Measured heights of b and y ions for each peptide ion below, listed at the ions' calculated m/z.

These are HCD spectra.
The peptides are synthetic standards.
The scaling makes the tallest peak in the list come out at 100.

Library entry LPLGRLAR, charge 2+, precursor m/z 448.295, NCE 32
175.119	51	y1
211.144	16	b2
246.156	4	y2
286.685	3	y5²⁺
324.228	1	b3
343.227	4	y6²⁺
359.240	7	y3
391.753	100	y7²⁺
537.351	4	b5
572.363	6	y5
650.435	2	b6
685.447	7	y6
721.472	9	b7
782.500	7	y7

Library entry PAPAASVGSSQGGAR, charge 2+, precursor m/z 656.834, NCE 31
169.097	26	b2
175.119	3	y1
266.150	4	b3
337.187	9	b4
360.199	2	y4
408.224	15	b5
488.258	3	y5
488.744	1	y11²⁺
495.256	3	b6
572.789	100	y13²⁺
575.290	4	y6
608.307	10	y14²⁺
662.322	8	y7
719.343	41	y8
818.411	16	y9
905.444	26	y10
976.481	21	y11
1047.518	9	y12
1144.571	18	y13
1215.608	2	y14

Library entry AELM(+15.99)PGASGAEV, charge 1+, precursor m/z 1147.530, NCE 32
201.087	6	b2
247.129	1	y2
314.171	15	b3
461.206	11	b4
462.219	3	y5
533.257	2	y6
590.278	1	y7
615.281	2	b6
686.318	8	b7
687.331	100	y8
773.350	3	b8
830.371	2	b9
834.366	4	y9
901.408	3	b10
1030.451	1	b11